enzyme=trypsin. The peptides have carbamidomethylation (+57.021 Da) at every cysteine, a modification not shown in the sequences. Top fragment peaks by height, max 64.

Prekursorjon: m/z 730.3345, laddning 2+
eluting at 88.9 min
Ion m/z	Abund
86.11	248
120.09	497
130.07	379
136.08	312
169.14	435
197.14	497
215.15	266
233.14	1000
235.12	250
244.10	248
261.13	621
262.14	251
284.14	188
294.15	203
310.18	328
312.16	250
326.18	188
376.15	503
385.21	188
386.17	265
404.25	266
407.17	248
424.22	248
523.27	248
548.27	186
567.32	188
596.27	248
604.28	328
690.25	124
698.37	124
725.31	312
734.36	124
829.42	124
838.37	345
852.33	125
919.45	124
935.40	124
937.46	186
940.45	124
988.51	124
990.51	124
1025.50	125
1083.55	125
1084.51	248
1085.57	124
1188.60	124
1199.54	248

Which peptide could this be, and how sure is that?
M[+15.9949]LDFVLEGDNYK
Assignment confidence: secure, 99%

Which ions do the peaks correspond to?
310.18 (y2+), 424.22 (y3+), 596.27 (y5+), 725.31 (y6+), 838.37 (y7+), 937.46 (y8+), 1084.51 (y9+), 1199.54 (y10+), 261.13 (b2+), 376.15 (b3+), 919.45 (y8-H2O+), 604.28 (b5-H2O+), 233.14 (a2+), 262.14 (b2+ iso1)

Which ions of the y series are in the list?
y2, y3, y5, y6, y7, y8, y9 and y10.

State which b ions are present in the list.
b2 and b3.